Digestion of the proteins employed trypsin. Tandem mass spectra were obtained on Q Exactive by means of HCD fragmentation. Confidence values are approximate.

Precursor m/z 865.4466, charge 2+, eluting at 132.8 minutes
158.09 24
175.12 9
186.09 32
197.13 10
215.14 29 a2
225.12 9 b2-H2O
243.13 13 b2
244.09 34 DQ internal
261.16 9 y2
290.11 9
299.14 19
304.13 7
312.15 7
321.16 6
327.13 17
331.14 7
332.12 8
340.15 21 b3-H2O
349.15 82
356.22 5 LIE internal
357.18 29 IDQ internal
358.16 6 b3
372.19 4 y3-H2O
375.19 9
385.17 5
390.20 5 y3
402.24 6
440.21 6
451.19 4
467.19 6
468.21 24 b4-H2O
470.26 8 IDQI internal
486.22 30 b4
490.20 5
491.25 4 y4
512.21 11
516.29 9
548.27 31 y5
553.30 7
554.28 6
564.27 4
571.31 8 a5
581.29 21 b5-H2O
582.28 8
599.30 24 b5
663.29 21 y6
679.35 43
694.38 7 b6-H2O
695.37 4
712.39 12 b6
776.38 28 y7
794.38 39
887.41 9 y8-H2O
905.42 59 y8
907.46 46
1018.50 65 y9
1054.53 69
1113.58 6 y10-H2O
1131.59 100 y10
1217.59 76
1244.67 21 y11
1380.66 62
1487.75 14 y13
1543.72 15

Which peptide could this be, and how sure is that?
EIDQILIELDGTENK, confident

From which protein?
Enolase (eno, O66778), residues 89 to 103.

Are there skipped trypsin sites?
Count: 0.